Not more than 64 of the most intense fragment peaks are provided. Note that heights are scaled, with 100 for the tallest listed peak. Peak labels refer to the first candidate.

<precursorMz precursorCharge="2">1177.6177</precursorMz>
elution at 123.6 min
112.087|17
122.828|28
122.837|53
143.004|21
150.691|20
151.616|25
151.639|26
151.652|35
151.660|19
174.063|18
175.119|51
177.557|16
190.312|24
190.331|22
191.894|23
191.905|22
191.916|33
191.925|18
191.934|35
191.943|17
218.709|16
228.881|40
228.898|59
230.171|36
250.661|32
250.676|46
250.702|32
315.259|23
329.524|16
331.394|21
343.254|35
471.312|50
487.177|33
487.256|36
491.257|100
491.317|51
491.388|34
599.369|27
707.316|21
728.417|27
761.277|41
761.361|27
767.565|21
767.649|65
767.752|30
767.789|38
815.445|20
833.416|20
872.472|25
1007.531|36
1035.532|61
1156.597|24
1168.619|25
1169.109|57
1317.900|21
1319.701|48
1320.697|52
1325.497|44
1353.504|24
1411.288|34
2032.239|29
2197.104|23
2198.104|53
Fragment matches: y1+ +R at 175.12; y4+ +TTN at 491.26; y7+ +NID at 833.42; y11+ at 1319.70; b1+ +[TMT6plex]-L at 343.25; b2+ +Q at 471.31; b3+ +Q at 599.37; b4+ +E at 728.42; b5+ +S at 815.45; b6+ +G at 872.47; b7+ +Y at 1035.53; a1+ at 315.26; a7+ at 1007.53; prec-H2O++ at 1168.62; prec-NH3++ at 1169.11; immonium R-NH3 at 112.09; whole tag at 230.17; y11+ 13C at 1320.70
Top candidate: [TMT6plex]-LQQESGYPYIINIDTTNR
Conf.: 0.99
Modified residues: a TMT 6/10/11-plex tag on the N-terminus
Molecular formula: C101[13C]4H165N26[15N]O34
Calculated mass: 2353.2117 Da
Precursor mass error: +3.9 ppm
Bonds covered: 10 of 17
From protein: Ribonucleoside-diphosphate reductase (nrdE, A0AB74ICV3)
Precursor neutral mass: 2353.221 Da
Stretches of unproven order: P8-I11, N12-D14, T15-N17

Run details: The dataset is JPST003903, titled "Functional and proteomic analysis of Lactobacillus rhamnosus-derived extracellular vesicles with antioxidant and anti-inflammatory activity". The sample comes from Lacticaseibacillus rhamnosus. Experimental condition: strain: BS-Pro-8 (KCTC 15876BP); material: bacterial vesicles (extracellular vesicles and cell-derived vesicles, pooled); method: TMT 6-plex, nano-LC C18, Orbitrap Exploris 480; tmt channels: extracellular vesicles and cell-derived vesicles. The proteins had been digested by trypsin. Fragmentation | HCD.